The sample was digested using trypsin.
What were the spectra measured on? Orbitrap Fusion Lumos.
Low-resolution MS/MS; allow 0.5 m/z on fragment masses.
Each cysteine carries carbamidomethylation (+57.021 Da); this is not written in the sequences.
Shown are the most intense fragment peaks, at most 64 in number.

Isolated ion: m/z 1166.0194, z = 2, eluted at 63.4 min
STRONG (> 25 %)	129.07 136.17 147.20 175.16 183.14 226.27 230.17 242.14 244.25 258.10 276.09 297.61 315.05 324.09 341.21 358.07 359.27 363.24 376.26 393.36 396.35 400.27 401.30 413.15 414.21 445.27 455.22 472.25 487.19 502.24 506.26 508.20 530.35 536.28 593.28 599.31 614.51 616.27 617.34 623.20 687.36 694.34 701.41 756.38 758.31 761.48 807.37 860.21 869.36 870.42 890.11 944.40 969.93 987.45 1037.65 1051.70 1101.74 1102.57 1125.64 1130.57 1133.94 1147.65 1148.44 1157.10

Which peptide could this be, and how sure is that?
QTYCGPIGAEYM[Oxidation]HITSTEEK
ID confidence: almost certain, 99%
Also possible: none in contention

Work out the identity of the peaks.
129.07 y1-H2O, 136.17 imm. Y, 147.20 y1, 230.17 b2, 276.09 y2, 376.26 b3-NH3, 393.36 b3, 506.26 y4, 593.28 y5, 694.34 y6, 756.38 y13++, 807.37 y7, 890.11 y16++, 944.40 y8, 969.93 y17++, 1051.70 y18++, 1157.10 prec-H2O++

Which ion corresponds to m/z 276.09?
m/z 276.09: y2, the last 2 residues (EK), charge 1+.